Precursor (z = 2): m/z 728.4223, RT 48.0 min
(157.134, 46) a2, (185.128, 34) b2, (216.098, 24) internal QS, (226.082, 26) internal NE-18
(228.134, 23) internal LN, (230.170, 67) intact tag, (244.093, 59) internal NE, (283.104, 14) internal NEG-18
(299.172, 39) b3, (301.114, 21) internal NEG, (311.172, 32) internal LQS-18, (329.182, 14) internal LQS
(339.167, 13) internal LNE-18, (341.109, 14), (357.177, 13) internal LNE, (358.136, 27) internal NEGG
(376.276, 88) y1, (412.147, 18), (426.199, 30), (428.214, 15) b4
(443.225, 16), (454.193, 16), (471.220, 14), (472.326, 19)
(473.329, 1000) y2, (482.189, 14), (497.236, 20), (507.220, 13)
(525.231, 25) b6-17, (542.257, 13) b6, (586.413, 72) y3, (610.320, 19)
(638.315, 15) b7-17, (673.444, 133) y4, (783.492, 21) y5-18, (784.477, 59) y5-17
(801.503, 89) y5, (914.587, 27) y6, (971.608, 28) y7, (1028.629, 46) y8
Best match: ALNEGGLQSIPK[TMT6plex]
Probability: 99%
Not ruled out: none close
Elemental formula: C61[13C]4H111N16[15N]O20
Error: +0.3 ppm
Intensity explained: 91%
Bonds covered: 10 of 11
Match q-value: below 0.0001
Measured neutral mass: 1454.830 Da
Residues whose order the peaks leave open: A1-L2

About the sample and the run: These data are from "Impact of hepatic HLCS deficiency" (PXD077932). Taxonomy: Mus musculus. Sample conditions: run type: fraction series; material: liver; genotype: Hlcs floxed; time: 24 h fasted; tmt mix: eGFP-injected control and iCre-injected Hlcs liver knockout; fraction: 17. Cleaved with trypsin. Acquired on Orbitrap Fusion Lumos with HCD.